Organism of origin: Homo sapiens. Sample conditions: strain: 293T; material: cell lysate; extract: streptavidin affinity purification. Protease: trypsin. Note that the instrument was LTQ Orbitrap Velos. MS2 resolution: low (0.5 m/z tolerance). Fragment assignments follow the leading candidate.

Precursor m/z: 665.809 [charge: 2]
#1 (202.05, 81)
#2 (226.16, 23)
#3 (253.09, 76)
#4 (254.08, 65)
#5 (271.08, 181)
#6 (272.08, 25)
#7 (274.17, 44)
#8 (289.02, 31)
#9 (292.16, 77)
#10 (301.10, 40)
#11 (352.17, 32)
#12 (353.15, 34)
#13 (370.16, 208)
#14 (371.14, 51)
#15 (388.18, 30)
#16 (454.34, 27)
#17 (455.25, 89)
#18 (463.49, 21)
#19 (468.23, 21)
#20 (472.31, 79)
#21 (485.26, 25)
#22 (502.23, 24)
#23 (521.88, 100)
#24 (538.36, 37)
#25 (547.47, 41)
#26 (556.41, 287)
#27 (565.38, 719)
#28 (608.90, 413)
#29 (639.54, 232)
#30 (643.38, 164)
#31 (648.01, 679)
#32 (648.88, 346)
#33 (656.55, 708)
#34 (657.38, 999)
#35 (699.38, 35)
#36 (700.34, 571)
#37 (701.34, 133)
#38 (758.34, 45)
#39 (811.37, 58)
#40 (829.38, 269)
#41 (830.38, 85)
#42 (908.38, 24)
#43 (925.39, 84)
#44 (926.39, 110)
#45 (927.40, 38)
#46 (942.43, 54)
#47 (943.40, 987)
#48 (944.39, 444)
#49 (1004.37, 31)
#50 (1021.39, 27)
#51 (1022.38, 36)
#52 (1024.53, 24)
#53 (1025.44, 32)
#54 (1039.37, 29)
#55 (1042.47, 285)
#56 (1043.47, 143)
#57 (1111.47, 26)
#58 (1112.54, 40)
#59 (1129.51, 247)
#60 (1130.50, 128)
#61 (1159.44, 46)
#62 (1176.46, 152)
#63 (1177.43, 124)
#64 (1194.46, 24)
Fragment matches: 292.16 y2 | 455.25 y3 | 643.38 y5 | 700.34 y6 | 829.38 y7 | 943.40 y8 | 472.31 y8²⁺ | 1042.47 y9 | 521.88 y9²⁺ | 1129.51 y10 | 565.38 y10²⁺ | 608.90 y11²⁺ | 202.05 b2 | 289.02 b3 | 388.18 b4 | 502.23 b5 | 1039.37 b10 | 1176.46 b11 | 274.17 y2-H2O | 538.36 y4-H2O | 811.37 y7-H2O | 925.39 y8-H2O | 926.39 y8-NH3 | 1024.53 y9-H2O | 1025.44 y9-NH3 | 1111.47 y10-H2O | 1112.54 y10-NH3 | 271.08 b3-H2O | 370.16 b4-H2O | 485.26 b5-NH3 | 758.34 b8-NH3 | 1021.39 b10-H2O | 1022.38 b10-NH3 | 1159.44 b11-NH3 | 556.41 y4 or y10-H2O²⁺ | 656.55 precursor-H2O²⁺ | 701.34 y6 iso1 | 830.38 y7 iso1 | 927.40 y8-NH3 iso1 | 944.39 y8 iso1 | 1043.47 y9 iso1 | 1130.50 y10 iso1 | 1177.43 b11 iso1
Peptide matches: {"NSSVNEGSTYHK[Label:13C(6)15N(2)]": 0.99}
Modified residues: a heavy SILAC label on K12
Chemical formula: C48[13C]6H83N15[15N]2O22
Intensity explained: 72%
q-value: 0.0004
From protein: Protein phosphatase 1 regulatory subunit 12A (PPP1R12A, O14974)
Residues: 540-551